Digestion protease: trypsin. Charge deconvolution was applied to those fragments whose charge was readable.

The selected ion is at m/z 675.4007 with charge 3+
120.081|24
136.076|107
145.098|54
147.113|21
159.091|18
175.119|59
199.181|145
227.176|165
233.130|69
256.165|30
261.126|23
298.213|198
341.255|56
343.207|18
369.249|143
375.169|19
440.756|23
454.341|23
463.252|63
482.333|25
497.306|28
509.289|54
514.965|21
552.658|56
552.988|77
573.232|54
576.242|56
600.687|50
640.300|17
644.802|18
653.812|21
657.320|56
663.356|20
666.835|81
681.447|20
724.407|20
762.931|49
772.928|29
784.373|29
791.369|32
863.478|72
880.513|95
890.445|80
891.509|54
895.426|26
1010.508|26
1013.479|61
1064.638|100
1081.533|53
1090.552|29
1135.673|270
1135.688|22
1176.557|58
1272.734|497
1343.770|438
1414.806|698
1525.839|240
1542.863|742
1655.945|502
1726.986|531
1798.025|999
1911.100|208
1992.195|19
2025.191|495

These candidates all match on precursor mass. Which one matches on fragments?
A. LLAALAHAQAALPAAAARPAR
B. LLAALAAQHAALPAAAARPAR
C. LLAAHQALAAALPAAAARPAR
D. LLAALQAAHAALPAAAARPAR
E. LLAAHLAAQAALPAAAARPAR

Answer: D
Matched ions (b and y): 16 for A, 17 for B, 14 for C, 19 for D and 14 for E.

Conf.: 99%
Interpreted peaks: 1798.025 y19; 1542.863 y16; 1414.806 y15; 1726.986 y18; 1655.945 y17; 1272.734 y13; 1343.770 y14; 1135.673 y12; 1525.839 y16-17; 1911.100 y20; 298.213 b3; 227.176 b2; 199.181 a2; 369.249 b4; 1064.638 y11; 880.513 y9; 863.478 y9-17; 175.119 y1; 341.255 a4; 256.165 int(LAA); 497.306 y10(2+); 482.333 b5; 454.341 a5; 440.756 y9(2+); 343.207 y3